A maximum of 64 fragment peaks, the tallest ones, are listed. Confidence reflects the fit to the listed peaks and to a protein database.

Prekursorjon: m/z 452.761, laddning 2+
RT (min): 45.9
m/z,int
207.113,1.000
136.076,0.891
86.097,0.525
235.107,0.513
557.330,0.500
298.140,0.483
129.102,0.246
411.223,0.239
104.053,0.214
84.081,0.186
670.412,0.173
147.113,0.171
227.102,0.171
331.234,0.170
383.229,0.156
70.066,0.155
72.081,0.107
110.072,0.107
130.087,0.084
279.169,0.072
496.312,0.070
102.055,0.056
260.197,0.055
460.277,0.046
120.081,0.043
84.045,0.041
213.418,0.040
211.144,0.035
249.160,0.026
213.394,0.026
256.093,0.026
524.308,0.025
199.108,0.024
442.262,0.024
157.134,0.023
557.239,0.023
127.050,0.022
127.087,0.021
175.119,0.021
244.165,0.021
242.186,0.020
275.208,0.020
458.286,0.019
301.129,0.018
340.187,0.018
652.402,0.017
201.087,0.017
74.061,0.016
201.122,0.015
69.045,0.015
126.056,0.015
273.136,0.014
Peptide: AYLPEAIK, probability 99%
Modified residues: none | Molecular formula: C43H69N9O12 | Matched intensity: 84% | Protein match: Signal peptidase complex subunit 1 (DPMN_119604, A0A9D4JS31) | Taxon: Dreissena polymorpha | Stretches of unproven order: A1-Y2
Fragment ions:
| m/z | ion |
|---|---|
| 207.11 | a2 |
| 136.08 | imm. Y |
| 86.10 | imm. L/I |
| 235.11 | b2 |
| 557.33 | y5 |
| 298.14 | internal PEA |
| 129.10 | y1-H2O |
| 411.22 | internal LPEA |
| 84.08 | imm. K-NH3 |
| 670.41 | y6 |
| 147.11 | y1 |
| 227.10 | internal PE |
| 331.23 | y3 |
| 70.07 | imm. P |
| 130.09 | y1-NH3 |
| 279.17 | y5(2+) |
| 102.06 | imm. E |
| 260.20 | y2 |
| 460.28 | y4 |
| 84.05 | imm. E-H2O |
| 211.14 | internal LP |
| 199.11 | internal PE-CO |
| 442.26 | y4-H2O |
| 242.19 | y2-H2O |
| 340.19 | internal LPE |
| 652.40 | y6-H2O |
| 201.09 | internal EA |

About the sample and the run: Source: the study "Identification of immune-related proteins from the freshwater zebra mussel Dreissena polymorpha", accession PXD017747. Taxonomy: Dreissena polymorpha. The digest was prepared with trypsin. The instrument used was Q Exactive HF.